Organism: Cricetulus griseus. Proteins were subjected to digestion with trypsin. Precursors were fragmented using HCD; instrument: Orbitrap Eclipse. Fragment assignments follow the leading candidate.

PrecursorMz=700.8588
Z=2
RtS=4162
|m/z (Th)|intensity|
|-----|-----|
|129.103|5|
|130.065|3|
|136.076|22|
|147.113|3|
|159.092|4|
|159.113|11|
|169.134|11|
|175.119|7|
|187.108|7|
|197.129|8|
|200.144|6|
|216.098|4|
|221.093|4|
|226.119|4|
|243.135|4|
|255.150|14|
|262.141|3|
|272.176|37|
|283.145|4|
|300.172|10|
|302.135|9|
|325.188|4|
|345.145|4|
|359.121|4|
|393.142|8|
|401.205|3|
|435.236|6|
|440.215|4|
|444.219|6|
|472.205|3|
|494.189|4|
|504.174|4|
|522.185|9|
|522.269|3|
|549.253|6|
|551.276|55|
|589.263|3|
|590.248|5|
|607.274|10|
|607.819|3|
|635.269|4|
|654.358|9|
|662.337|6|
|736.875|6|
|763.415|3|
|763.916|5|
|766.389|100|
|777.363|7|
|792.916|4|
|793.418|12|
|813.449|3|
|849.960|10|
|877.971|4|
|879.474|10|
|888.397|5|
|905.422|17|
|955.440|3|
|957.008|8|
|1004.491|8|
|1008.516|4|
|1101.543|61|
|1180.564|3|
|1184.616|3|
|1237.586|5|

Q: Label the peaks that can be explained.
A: y1-H2O 129.10, y1 147.11, imm. W 159.09, y2 262.14, a2 272.18, b2 300.17, internal-PVQ 325.19, internal-LGTE 401.21, internal-PVQD 440.22, y5 549.25, y10++ 551.28, y11++ 607.82, y6 662.34, y7 777.36, y8-NH3 888.40, y8 905.42, y9 1004.49, y10 1101.54, b11-NH3 1237.59

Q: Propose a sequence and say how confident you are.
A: WLPVQDLGTEDK [high, 99%]
Probably co-isolated: YGGDEIPFSPYR, charge 2, m/z 700.83; its peaks: y1 175.12, b2 221.09, b4 393.14, y3 435.24, b5 522.19, y4 522.27, b6 635.27, y6 766.39, y7 879.47, y8 1008.52, y10 1180.56